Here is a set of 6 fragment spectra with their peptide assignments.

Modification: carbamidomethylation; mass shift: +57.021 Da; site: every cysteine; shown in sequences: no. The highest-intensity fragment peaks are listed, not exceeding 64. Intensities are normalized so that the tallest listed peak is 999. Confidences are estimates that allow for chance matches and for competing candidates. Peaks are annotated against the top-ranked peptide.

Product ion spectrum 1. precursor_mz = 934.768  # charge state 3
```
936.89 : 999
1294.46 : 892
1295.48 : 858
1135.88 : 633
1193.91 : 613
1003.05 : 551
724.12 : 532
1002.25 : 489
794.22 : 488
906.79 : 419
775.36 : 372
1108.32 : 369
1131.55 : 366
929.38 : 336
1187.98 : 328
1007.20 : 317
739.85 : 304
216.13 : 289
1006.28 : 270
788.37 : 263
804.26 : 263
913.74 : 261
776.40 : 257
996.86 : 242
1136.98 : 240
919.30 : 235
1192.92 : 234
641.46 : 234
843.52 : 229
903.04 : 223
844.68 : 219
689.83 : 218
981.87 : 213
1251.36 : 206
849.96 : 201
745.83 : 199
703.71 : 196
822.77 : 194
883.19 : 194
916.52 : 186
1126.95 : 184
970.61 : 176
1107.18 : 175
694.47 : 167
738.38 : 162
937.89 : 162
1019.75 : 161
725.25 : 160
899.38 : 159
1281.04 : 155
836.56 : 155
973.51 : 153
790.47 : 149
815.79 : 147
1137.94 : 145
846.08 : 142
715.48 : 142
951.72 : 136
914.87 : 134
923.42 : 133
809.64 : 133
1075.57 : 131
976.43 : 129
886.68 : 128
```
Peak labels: 775.36 -> y7 | 794.22 -> y14^2+ | 843.52 -> y15^2+ +V | 936.89 -> y16^2+ +W | 1002.25 -> y17^2+ +M | 1107.18 -> y19^2+ +PI | 1135.88 -> y20^2+ +G | 1294.46 -> y23^2+ +SDD | 216.13 -> b2 +SQ
Best candidate: SQSDDGPIMWVRPGEQMIPTADM[Oxidation]PK, 85%; alternatively none of these, 15%
Elemental formula: C119H188N32O40S3; Share of listed intensity explained: 26%

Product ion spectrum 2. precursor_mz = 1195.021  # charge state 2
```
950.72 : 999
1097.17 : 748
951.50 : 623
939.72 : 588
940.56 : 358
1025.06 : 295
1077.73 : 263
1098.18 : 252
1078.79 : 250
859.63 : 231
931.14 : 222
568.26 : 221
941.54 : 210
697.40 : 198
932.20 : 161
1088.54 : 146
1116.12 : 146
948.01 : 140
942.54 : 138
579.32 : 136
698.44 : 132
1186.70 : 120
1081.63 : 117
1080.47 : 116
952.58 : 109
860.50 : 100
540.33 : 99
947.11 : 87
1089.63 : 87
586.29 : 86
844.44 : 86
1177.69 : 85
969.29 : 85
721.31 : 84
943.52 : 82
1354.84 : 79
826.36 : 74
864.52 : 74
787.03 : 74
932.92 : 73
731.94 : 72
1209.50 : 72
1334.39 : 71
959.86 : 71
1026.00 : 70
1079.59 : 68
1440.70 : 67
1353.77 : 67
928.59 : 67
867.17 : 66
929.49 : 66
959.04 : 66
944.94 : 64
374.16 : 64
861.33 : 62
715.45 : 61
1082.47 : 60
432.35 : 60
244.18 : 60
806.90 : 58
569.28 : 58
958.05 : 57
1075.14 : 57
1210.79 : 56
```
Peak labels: 244.18 -> y2 +PK | 432.35 -> y4 +TS | 579.32 -> y5 +F | 864.52 -> y8 +GDI | 1080.47 -> y10 +SE | 1209.50 -> y11 +E | 1353.77 -> y13 +GS | 1440.70 -> y14 +S | 721.31 -> y14^2+ | 586.29 -> b5 | 715.45 -> b6 +E | 568.26 -> b5-H2O | 697.40 -> b6-H2O | 844.44 -> b7-H2O | 569.28 -> b5-H2O M+1
Best candidate: EPDPFEFSSGSESEGDIFTSPK, 90%
Elemental formula: C105H149N23O41; Share of listed intensity explained: 15%

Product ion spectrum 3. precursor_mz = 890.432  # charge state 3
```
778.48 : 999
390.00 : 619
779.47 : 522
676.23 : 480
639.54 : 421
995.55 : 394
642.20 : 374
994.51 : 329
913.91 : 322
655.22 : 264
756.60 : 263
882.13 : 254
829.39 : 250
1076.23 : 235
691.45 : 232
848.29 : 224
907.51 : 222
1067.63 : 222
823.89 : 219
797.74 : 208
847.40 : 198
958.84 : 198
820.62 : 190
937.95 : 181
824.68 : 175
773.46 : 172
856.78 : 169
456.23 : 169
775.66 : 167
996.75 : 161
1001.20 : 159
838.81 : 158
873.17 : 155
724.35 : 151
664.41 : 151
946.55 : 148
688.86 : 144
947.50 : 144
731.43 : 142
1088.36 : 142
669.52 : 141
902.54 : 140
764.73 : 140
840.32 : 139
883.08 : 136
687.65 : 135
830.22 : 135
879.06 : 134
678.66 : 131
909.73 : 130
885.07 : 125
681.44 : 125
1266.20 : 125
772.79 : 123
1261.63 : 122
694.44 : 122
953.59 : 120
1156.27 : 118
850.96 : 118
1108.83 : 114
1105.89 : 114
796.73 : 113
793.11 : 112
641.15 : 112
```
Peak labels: 456.23 -> y4 | 681.44 -> y6 +PQ | 778.48 -> y7 +P | 390.00 -> y7^2+ | 907.51 -> y8 +E | 994.51 -> y9 +S | 882.13 -> b17^2+ | 946.55 -> b18^2+ +E | 1156.27 -> b22^2+ | 847.40 -> b8-H2O | 772.79 -> y14^2+ or b15-H2O^2+ | 779.47 -> y7 M+1
Best candidate: VQERPPSASSSSDM[Oxidation]SLSEPPQPLAR, 90%
Elemental formula: C110H181N33O42S; Share of listed intensity explained: 29%

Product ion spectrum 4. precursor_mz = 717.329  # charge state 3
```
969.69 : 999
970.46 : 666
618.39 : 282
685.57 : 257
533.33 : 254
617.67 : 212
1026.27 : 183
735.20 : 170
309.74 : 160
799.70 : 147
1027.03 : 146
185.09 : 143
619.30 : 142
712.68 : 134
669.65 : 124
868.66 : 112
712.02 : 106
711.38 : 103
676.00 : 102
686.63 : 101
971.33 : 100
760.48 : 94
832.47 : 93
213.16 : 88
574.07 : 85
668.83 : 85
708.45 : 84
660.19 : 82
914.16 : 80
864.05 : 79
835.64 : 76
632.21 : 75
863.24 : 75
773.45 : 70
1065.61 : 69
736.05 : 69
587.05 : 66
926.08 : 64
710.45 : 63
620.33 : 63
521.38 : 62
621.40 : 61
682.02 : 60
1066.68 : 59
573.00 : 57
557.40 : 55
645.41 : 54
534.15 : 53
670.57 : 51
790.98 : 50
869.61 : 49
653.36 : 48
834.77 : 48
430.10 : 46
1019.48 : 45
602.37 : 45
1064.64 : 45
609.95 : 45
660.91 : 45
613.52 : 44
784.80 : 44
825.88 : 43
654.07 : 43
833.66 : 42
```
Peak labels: 521.38 -> y5 | 618.39 -> y6 +P | 309.74 -> y6^2+ | 832.47 -> y8 +DV | 574.07 -> y11^2+ +KDA | 760.48 -> y14^2+ +DEE | 868.66 -> y16^2+ +SE | 926.08 -> y17^2+ +D | 617.67 -> y17^3+ | 969.69 -> y18^2+ +S | 1026.27 -> y19^2+ +L | 213.16 -> b2 +VL | 660.19 -> b12^2+ | 708.45 -> b13-H2O^2+ | 185.09 -> a2 | 711.38 -> p-H2O^3+ | 619.30 -> y6 M+1 | 833.66 -> y8 M+1
Best candidate: VLSDSEDEEKDADVPGTSTR, 90%
Elemental formula: C86H140N24O40; Share of listed intensity explained: 42%

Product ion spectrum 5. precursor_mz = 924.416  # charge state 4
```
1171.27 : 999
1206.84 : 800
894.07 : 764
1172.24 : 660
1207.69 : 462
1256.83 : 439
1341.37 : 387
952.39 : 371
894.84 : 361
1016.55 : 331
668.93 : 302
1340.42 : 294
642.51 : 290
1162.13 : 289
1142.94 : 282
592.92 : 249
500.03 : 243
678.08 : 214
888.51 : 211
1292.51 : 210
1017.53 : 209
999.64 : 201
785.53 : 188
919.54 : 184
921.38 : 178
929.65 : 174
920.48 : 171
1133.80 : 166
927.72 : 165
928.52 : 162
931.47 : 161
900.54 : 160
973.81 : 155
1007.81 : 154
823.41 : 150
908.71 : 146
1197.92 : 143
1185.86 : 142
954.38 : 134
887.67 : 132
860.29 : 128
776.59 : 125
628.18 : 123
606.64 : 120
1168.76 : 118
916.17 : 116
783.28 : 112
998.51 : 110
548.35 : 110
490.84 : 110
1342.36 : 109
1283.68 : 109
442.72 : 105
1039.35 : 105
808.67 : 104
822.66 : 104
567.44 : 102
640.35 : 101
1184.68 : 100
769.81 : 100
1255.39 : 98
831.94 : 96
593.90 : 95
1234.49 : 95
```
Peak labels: 823.41 -> y7 | 952.39 -> y8 +E | 1171.27 -> y22^2+ | 1206.84 -> y23^2+ +A | 1340.42 -> y26^2+ +PAV | 894.07 -> y26^3+ | 929.65 -> b11 | 1016.55 -> b12 +S | 1184.68 -> b14 +PA | 592.92 -> b14^2+ | 1283.68 -> b15 +V | 642.51 -> b15^2+ | 678.08 -> b16^2+ +A | 927.72 -> b21^2+ | 998.51 -> b12-H2O | 776.59 -> b19-H2O^2+ | 785.53 -> b9 or b19^2+ | 999.64 -> y18^2+ or b12-NH3 | 1255.39 -> y11 or b28-H2O^2+ | 1017.53 -> b12 M+1
Best candidate: KAGTATSPAGSSPAVAGGTQRPAEDSSSSEESDSEEEK, 90%
Elemental formula: C146H236N44O68; Share of listed intensity explained: 42%

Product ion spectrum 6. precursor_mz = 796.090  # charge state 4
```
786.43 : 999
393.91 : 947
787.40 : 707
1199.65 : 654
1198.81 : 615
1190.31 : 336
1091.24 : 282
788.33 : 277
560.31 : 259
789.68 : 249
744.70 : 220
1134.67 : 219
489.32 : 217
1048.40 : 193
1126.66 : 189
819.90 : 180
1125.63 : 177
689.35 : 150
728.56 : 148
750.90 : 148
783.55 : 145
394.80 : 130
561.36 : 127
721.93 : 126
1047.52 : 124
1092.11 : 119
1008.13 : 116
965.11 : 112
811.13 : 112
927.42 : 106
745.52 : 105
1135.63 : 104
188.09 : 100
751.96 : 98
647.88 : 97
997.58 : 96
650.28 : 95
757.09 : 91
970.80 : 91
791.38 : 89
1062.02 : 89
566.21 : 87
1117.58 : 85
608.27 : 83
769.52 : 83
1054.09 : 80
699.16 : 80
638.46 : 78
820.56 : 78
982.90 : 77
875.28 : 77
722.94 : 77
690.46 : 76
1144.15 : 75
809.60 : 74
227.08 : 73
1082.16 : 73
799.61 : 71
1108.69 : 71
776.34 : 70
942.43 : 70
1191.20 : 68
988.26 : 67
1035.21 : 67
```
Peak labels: 489.32 -> y5 | 560.31 -> y6 +A | 689.35 -> y7 +E | 786.43 -> y8 +P | 393.91 -> y8^2+ | 927.42 -> y25^3+ | 776.34 -> b7 | 638.46 -> b11^2+ | 811.13 -> b14^2+ +DDD | 982.90 -> b17^2+ +KSE | 1047.52 -> b18^2+ +E | 1091.24 -> b19^2+ +S | 1134.67 -> b20^2+ +S | 1198.81 -> b21^2+ +Q | 799.61 -> b21^3+ | 1199.65 -> y12-H2O | 1082.16 -> b19-H2O^2+ | 1125.63 -> b20-H2O^2+ | 561.36 -> y6 M+1 | 690.46 -> y7 M+1
Best candidate: GSEEDEEEKLEDDDKSEESSQPEAGAVSR, 90%
Elemental formula: C125H197N35O62; Share of listed intensity explained: 49%

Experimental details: This one is from Homo sapiens. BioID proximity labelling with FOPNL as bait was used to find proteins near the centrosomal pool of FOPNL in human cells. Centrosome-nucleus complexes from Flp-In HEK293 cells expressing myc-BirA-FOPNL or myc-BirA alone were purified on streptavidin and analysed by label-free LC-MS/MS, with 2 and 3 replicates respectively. Digestion was done with trypsin. Measured on Orbitrap Fusion (CID). Expect fragment mass errors of up to 0.5 m/z.